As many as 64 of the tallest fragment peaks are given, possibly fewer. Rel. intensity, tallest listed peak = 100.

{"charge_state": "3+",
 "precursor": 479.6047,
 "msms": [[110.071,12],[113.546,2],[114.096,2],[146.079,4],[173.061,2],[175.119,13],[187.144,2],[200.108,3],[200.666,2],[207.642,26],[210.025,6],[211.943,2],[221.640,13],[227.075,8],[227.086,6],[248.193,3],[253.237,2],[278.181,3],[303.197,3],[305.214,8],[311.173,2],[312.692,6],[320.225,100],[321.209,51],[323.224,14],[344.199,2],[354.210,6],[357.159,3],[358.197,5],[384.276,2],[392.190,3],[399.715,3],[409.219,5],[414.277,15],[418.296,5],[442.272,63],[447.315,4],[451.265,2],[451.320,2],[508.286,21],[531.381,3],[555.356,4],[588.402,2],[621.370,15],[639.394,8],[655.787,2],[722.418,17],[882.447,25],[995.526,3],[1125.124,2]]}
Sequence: [TMTpro]-HIC[Carbamidomethyl]TIVSFR
Confidence: very strong, 99%
Error: -0.5 ppm
Intensity explained: 44%
Backbone bonds with an ion: 7 of 8
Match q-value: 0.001
From protein: Hexokinase-1 (Hk1, P05708)
Residues: 373-381
Protein's organism: Rattus norvegicus
Neutral mass: 1435.792 Da
Cleavage: one end was not made by the enzyme
Peak assignments:
  175.119 y1
  409.219 y3
  508.286 y4
  621.370 y5
  722.418 y6
  882.447 y7
  995.526 y8
  442.272 b1
  221.640 b1²⁺
  555.356 b2
  278.181 b2²⁺
  358.197 b3²⁺
  392.190 y3-NH3
  399.715 b4-H2O²⁺
  414.277 a1
  110.071 imm. H
  305.214 whole tag

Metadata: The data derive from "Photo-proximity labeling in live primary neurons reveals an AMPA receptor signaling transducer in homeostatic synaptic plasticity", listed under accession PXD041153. Material from Rattus norvegicus was analysed. Sample details: material: primary neurons. Digestion of the proteins employed trypsin. Measured on Orbitrap Exploris 480. The peak lists were processed by MaxQuant, which moves fragments of known charge to their 1+ m/z.